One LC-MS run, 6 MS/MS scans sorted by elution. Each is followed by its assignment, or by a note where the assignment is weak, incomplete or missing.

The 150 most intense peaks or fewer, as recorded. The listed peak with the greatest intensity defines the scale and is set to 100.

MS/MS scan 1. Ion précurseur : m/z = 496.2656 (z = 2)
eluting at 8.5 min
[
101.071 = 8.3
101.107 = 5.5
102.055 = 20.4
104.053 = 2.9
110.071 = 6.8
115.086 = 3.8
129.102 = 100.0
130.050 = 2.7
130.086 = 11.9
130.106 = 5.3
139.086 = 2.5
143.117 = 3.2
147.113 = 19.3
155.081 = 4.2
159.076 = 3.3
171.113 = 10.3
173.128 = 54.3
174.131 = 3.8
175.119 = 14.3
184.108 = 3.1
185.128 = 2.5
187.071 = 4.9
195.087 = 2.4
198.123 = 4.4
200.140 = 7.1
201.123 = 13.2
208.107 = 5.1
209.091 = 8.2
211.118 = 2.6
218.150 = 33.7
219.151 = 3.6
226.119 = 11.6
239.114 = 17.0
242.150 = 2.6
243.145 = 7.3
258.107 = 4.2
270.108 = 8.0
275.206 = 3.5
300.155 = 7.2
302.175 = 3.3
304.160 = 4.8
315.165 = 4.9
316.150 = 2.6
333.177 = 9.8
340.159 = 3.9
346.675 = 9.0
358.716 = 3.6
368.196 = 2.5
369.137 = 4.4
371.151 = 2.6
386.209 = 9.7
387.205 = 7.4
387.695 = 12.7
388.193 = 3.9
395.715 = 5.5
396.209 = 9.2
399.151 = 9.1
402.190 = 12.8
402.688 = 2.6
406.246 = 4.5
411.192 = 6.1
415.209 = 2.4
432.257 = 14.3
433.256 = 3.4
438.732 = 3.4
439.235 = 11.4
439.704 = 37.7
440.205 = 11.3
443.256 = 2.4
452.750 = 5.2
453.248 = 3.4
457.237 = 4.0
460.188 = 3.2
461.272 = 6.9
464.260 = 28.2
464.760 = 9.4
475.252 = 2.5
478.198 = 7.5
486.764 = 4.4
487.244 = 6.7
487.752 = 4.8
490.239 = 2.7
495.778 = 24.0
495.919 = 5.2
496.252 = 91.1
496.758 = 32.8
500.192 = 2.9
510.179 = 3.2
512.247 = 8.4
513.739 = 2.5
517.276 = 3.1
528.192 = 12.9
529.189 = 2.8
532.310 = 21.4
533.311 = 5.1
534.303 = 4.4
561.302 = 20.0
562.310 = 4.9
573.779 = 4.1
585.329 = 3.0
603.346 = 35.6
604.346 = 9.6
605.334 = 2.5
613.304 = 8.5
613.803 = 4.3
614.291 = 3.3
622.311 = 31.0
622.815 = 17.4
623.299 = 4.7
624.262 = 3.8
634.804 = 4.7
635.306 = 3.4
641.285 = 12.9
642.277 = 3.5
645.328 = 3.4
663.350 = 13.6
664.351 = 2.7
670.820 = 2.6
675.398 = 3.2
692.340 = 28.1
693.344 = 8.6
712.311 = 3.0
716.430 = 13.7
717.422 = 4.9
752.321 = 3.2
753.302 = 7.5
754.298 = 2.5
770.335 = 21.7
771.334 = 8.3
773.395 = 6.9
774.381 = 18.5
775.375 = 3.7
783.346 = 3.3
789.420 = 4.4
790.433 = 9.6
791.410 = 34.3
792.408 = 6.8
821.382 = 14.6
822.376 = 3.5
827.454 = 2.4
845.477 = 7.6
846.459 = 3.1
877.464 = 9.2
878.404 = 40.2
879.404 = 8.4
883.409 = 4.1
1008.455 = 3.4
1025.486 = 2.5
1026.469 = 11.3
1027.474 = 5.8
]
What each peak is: {"147.113": "y_1 +K", "275.206": "y_2 +K", "534.303": "y_4 +MQ", "663.350": "y_5 +E", "200.140": "b_2 +KA", "129.102": "y_1-H2O", "130.086": "y_1-NH3", "517.276": "y_4-NH3", "774.381": "y_6-H2O", "387.695": "y_6-H2O++", "101.107": "a_1", "487.752": "precursor-NH3++", "101.071": "imm Q", "102.055": "imm E", "104.053": "imm M", "130.106": "y_1-H2O M+1", "388.193": "y_6-H2O++ M+1", "664.351": "y_5 M+1"}
Candidate: KAEEMQKK, 70%
Probable co-eluting peptide: KNPGDEELAAKDAK/3 at m/z 495.92, with y_2 218.150, b_2 243.145, y_3 333.177, y_4 461.272, b_5 512.247, y_5 532.310, y_6 603.346, b_6 641.285, y_7 716.430, b_7 770.335, y_8 845.477, b_8 883.409, b_10 1025.486

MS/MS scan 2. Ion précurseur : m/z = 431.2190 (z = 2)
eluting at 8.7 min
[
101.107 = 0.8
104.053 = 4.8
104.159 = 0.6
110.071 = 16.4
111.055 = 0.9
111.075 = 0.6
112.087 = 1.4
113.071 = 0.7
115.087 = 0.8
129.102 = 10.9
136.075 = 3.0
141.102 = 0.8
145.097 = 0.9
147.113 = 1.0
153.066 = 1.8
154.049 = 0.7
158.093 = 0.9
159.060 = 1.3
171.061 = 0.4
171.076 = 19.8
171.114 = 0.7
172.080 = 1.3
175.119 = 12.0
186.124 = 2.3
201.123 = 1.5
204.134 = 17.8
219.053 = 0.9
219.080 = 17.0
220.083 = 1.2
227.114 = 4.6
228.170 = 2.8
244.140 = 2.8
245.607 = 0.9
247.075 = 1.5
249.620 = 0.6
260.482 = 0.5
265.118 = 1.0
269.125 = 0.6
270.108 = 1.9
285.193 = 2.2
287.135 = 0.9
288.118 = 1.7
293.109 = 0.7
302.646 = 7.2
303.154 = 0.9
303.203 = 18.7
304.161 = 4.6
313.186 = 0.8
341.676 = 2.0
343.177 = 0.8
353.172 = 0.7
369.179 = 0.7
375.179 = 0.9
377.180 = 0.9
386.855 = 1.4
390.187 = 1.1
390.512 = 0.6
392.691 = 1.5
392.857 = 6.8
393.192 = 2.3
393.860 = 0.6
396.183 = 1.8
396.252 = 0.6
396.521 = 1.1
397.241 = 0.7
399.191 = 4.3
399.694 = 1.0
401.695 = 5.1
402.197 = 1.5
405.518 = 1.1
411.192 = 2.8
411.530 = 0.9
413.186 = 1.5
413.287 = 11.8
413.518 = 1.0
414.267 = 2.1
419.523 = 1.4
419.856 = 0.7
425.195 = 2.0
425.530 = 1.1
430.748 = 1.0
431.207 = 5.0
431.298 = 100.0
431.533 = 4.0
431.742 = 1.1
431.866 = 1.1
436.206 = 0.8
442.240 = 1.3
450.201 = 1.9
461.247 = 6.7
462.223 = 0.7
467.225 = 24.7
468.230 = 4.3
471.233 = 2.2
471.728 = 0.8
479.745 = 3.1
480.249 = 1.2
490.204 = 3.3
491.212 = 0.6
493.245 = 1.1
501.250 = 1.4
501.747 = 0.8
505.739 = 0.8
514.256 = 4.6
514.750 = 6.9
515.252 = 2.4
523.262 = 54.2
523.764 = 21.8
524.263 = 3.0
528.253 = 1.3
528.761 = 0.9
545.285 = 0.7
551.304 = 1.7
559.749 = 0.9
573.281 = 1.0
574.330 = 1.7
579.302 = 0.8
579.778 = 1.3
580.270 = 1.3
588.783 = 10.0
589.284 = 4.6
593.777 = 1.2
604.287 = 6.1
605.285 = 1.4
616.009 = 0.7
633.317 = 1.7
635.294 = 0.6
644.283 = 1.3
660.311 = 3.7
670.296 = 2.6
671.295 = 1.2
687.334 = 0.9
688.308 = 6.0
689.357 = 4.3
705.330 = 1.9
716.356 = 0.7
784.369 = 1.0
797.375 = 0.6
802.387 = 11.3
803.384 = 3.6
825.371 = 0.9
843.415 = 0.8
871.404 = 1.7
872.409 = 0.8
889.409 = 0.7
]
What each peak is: no assignments
Candidate: no peptide assigned
Several fragments fit a peptide of similar m/z: DMSRPTHYER/3 at m/z 431.20, with y_1 175.119, b_2 247.075, y_2 304.161, y_3 467.225, b_4 490.204, y_4 604.287, b_6 688.308, y_5 705.330, y_6 802.387, b_7 825.371

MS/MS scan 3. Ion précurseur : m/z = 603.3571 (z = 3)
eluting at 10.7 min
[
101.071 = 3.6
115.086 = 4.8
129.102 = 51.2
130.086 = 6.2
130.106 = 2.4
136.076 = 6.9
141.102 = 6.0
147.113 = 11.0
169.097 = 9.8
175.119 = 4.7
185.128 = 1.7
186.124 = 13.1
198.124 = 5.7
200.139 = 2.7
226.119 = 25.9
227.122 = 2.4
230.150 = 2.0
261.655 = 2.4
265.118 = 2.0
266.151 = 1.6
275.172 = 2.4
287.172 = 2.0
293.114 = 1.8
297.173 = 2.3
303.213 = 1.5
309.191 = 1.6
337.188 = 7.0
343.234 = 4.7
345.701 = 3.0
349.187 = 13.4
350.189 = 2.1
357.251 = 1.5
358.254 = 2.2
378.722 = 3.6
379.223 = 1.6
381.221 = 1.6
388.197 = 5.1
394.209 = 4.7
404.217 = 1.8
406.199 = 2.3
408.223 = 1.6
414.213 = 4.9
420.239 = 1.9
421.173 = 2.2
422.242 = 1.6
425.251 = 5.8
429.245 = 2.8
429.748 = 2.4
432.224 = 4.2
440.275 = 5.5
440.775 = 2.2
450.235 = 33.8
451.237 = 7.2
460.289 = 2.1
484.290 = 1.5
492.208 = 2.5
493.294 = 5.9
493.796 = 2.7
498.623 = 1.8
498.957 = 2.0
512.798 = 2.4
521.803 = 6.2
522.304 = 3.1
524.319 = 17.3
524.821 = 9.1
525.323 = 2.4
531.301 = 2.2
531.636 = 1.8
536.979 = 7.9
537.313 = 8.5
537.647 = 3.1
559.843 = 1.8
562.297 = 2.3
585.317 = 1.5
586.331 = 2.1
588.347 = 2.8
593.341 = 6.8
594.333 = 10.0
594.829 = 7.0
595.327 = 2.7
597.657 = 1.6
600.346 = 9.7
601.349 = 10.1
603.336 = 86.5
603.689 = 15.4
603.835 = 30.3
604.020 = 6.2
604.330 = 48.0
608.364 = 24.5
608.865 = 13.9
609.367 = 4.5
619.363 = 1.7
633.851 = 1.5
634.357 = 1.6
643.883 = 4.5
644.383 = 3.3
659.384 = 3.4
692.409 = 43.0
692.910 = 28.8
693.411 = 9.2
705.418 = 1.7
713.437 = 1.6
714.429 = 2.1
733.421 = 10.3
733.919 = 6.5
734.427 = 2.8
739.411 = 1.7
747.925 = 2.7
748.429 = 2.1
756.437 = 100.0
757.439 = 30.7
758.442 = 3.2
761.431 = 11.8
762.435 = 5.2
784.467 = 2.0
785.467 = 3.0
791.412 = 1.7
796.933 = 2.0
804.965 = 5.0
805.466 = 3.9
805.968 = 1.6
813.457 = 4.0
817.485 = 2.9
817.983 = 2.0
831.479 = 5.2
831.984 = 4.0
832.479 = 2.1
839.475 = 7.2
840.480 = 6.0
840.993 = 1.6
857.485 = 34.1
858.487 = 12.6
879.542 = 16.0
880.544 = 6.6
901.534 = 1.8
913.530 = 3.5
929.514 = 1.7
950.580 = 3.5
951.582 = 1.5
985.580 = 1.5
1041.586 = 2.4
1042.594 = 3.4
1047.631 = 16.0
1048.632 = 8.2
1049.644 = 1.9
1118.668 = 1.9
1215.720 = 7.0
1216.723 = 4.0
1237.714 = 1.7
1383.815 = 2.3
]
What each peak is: {"147.113": "y_1 +K", "643.883": "y_10++", "1383.815": "y_11 +P", "692.409": "y_11++", "425.251": "b_4", "261.655": "b_5++ +P", "831.479": "b_14++", "129.102": "y_1-H2O", "130.086": "y_1-NH3", "408.223": "b_4-NH3", "601.349": "b_10-H2O++", "101.071": "a_1", "130.106": "y_1-H2O M+1", "644.383": "y_10++ M+1", "692.910": "y_11++ M+1", "693.411": "y_11++ M+2", "831.984": "b_14++ M+1", "832.479": "b_14++ M+2"}
Candidate: QAPKPRK[Acetyl]QRSSLLEK, 50%

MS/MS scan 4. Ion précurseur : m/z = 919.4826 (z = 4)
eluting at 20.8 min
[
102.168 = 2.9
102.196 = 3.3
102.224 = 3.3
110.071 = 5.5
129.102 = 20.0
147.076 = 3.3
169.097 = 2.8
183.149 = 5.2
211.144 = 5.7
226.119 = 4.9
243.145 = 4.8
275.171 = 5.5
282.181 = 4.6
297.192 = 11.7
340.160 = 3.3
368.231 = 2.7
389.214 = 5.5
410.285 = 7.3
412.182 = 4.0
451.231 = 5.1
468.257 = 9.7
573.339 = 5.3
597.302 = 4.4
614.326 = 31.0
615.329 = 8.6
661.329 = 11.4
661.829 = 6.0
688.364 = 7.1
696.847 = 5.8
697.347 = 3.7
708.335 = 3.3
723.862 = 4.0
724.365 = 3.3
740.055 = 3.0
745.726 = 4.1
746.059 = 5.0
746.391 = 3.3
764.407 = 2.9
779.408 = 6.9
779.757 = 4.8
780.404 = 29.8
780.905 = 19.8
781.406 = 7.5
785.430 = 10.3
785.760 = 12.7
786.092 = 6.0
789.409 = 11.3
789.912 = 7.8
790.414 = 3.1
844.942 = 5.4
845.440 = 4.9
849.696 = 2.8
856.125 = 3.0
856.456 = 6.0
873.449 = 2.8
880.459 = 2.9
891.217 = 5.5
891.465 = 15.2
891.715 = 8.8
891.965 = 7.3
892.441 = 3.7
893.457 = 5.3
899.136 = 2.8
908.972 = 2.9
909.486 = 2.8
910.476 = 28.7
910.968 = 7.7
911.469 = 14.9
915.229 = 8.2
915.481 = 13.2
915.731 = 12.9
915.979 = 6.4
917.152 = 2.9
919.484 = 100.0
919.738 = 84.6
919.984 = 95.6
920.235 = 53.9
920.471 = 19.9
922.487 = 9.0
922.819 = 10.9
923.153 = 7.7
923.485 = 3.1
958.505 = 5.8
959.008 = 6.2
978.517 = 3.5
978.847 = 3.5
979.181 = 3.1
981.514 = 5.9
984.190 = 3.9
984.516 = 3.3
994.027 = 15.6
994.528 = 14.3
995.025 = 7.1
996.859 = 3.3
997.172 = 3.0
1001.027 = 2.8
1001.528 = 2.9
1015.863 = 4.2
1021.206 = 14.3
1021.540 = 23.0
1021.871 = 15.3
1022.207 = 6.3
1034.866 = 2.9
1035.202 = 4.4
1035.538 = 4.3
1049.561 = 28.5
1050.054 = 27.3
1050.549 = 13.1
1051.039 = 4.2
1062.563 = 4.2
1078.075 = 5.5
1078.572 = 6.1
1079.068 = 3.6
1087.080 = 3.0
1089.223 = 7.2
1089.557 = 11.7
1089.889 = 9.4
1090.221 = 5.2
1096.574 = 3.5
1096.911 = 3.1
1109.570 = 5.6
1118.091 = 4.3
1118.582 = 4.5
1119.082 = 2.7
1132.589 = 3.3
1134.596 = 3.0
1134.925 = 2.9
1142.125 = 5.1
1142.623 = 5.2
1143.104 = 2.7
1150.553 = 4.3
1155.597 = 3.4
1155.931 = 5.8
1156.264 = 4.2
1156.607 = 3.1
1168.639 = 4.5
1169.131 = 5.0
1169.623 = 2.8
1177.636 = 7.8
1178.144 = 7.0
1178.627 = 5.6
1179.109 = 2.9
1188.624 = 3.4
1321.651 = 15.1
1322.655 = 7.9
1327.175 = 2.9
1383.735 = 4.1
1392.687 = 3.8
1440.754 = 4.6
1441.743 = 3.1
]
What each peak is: no assignments
Candidate: unknown

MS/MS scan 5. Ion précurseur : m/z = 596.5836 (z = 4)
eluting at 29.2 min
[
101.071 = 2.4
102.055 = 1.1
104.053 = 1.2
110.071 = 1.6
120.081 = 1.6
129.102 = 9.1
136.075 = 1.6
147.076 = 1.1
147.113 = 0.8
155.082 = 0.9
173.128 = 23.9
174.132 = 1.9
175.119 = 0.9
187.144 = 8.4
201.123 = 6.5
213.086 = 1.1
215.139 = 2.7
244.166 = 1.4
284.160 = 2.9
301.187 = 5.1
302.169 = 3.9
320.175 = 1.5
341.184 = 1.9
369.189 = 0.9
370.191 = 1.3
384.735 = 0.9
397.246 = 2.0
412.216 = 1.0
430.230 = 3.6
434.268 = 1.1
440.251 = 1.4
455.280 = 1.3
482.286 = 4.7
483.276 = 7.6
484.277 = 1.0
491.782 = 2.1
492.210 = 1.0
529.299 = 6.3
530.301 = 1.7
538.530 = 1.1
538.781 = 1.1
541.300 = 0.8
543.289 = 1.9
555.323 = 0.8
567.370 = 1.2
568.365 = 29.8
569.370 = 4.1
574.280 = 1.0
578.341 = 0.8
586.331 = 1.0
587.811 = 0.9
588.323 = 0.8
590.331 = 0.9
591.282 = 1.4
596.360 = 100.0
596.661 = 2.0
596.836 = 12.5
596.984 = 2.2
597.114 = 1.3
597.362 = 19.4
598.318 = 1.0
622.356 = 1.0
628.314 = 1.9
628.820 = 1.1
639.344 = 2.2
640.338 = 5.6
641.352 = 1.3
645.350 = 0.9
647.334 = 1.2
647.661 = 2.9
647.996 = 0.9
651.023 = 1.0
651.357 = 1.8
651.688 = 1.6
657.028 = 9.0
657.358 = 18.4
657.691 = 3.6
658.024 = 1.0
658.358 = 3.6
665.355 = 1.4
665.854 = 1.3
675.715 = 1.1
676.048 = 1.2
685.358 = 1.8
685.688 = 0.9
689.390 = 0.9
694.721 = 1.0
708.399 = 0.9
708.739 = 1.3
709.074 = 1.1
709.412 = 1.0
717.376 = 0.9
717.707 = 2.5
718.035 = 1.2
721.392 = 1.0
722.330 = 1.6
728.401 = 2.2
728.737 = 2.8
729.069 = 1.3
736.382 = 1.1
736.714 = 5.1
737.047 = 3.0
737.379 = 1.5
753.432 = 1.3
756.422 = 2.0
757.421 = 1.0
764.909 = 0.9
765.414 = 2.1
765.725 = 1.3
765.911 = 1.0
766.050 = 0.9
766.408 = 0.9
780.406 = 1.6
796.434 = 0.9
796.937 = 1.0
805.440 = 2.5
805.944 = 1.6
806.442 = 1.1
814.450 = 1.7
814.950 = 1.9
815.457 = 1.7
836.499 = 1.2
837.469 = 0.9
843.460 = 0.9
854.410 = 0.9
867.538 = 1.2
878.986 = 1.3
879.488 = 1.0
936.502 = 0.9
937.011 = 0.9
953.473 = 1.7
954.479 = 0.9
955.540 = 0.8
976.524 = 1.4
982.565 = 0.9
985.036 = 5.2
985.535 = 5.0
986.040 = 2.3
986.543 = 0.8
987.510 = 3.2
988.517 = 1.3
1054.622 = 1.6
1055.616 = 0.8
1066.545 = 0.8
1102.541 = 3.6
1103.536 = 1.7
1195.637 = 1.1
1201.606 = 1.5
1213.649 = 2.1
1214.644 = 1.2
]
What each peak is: no assignments
Candidate: unassigned
Several fragments fit a peptide of similar m/z: SITLPDKVTVKVNGSSVQVEGPK/4 at m/z 596.34, with y_1 147.113, b_2 201.123, y_2 244.166, y_3 301.187, b_3 302.169, y_4 430.230, y_5 529.299, y_6 657.358, y_7 756.422, y_8 843.460, b_9 955.540, y_10 987.510

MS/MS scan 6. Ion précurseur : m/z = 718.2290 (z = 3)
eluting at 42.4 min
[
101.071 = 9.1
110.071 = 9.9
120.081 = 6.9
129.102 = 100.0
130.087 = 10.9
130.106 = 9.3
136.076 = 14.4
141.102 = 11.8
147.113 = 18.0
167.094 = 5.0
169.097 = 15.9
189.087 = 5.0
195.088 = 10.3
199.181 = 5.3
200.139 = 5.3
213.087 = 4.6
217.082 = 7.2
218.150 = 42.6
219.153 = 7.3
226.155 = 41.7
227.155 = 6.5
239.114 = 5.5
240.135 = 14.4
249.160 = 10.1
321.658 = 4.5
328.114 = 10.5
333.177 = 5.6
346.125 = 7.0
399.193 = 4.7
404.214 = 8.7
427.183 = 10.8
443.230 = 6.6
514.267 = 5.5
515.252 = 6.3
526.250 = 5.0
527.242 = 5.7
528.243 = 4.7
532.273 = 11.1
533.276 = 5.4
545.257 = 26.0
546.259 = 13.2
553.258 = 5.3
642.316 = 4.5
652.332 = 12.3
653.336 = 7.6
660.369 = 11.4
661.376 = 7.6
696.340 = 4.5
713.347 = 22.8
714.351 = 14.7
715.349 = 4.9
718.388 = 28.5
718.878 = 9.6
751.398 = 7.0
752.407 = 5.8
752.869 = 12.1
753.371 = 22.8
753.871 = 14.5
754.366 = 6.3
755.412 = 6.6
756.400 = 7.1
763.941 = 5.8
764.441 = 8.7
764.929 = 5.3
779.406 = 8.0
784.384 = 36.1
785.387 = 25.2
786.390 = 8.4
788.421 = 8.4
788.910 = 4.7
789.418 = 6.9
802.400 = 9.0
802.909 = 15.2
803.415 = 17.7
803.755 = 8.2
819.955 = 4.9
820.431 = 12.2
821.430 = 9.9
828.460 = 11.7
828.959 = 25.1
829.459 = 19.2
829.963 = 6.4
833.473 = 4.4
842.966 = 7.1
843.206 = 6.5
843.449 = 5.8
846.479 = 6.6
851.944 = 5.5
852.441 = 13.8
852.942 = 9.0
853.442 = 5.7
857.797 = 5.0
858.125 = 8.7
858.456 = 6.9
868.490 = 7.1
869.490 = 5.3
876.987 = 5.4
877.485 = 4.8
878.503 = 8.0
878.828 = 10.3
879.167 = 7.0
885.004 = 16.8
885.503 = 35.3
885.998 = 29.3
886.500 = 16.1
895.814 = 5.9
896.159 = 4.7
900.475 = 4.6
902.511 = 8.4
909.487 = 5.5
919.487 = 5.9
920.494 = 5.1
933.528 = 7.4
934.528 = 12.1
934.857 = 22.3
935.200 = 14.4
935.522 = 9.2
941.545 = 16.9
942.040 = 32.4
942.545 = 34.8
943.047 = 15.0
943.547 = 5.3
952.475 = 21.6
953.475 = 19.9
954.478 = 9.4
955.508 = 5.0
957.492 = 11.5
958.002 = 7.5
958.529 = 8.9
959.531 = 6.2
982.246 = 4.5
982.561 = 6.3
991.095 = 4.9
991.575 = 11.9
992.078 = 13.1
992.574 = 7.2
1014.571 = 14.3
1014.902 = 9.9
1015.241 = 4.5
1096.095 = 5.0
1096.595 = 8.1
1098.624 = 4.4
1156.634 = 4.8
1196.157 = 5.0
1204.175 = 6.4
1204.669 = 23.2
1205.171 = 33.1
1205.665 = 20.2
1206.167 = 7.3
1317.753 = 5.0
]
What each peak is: no assignments
Candidate: none found
Several fragments fit a peptide of similar m/z: KSEEAPAAPAPKPDDVVLLEQIRDILQKQADAK/5 at m/z 717.60, with y_1 147.113, y_2 218.150, y_3 333.177, y_4 404.214, y_5 532.273, b_5 545.257, y_6 660.369, b_7 713.347, b_8 784.384, y_7 788.421, b_10 952.475

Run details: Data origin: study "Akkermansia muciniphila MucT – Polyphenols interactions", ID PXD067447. Organism(s): Akkermansia muciniphila ATCC BAA-835. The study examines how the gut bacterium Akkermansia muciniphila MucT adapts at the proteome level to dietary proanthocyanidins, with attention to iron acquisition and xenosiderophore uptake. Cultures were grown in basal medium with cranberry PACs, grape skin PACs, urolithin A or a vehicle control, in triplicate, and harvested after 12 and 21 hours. Peptides were generated by digestion with trypsin. Run on Orbitrap Exploris 480, fragmented with HCD.